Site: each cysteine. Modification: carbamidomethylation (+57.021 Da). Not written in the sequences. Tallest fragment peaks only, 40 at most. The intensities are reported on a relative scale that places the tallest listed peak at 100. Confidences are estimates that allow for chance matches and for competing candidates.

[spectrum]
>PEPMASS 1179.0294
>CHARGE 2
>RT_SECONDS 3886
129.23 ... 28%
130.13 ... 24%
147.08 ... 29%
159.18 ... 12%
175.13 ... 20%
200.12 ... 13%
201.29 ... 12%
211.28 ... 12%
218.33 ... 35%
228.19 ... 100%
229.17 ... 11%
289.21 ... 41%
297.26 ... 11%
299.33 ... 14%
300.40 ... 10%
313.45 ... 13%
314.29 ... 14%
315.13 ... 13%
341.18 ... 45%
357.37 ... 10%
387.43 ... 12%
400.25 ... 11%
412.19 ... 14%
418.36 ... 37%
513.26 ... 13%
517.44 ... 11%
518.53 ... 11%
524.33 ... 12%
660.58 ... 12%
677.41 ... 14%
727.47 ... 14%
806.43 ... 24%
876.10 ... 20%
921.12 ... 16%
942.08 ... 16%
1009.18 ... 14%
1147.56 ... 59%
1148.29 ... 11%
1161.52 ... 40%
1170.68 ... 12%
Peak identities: y1 +K 147.08 | y2 +A 218.33 | y3 +A 289.21 | y4 +E 418.36 | y5 +V 517.44 | y6 +C 677.41 | y7 +E 806.43 | y16(2+) 1009.18 | b2 +LN 228.19 | b3 +I 341.18 | b4 +A 412.19 | b6 +EW 727.47 | y1-H2O 129.23 | y4-H2O 400.25 | b2-NH3 211.28 | b5-NH3 524.33 | a3 313.45 | a5 513.26 | a2 or y2-H2O 200.12 | b14(2+) or y8 921.12 | W immonium 159.18
Ranking:
  LNIAEWQM[Oxidation]DRYDECVEAAK	very high
PTMs: oxidation on M8 | Elemental formula: C100H153N27O35S2 | Calculated mass: 2356.0464 Da | Source protein: Putative virion structural protein 5 (SPN3US_0051, G5DEE4) | Position in protein: 242-260 | Species: Salmonella phage | Neutral mass: 2356.044 Da | Order not fixed by the main ion series: L1-N2, E5-W6, Q7-D12

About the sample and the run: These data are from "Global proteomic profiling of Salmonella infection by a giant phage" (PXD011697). Sample: Salmonella phage SPN3US. Sample details: material: cells; medium: M9CA medium with glucose. Digested with trypsin. The mass spectrometer used for acquisition was Orbitrap Fusion Lumos. Low-resolution MS/MS; allow 0.5 m/z on fragment masses.